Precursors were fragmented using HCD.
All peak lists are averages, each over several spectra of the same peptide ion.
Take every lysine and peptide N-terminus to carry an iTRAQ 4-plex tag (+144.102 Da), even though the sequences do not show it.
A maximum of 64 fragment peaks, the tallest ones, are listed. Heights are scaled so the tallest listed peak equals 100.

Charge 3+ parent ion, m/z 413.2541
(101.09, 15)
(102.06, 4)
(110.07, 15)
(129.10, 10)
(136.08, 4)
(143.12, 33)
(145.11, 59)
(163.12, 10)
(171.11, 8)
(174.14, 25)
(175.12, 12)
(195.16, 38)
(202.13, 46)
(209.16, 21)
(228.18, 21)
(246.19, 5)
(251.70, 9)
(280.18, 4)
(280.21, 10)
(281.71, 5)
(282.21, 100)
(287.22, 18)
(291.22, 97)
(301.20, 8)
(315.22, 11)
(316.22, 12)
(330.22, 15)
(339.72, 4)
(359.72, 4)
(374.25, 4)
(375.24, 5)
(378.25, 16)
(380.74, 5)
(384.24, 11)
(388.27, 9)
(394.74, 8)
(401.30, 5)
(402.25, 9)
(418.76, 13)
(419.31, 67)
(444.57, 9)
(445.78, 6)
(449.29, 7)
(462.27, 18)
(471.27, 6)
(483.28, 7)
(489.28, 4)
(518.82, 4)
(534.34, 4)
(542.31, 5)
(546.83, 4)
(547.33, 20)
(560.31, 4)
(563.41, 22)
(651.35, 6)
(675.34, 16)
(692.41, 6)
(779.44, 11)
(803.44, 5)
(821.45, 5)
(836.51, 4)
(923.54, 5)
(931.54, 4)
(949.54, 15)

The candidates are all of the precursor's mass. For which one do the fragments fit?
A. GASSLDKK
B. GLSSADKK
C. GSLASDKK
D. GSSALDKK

The peptide is GLSSADKK (B).

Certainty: very high
Matched peaks:
y1: 291.22
y2: 563.41
y2 2+: 282.21
y3 2+: 339.72
y4 2+: 375.24
y5: 836.51
y5 2+: 418.76
y6: 923.54
y6 2+: 462.27
y7 2+: 518.82
b1: 202.13
b2: 315.22
b3: 402.25
b4: 489.28
b6: 675.34
b3-H2O: 384.24
b4-H2O: 471.27
b5-H2O: 542.31
a1: 174.14
a2: 287.22
a3: 374.25
tag ion: 145.11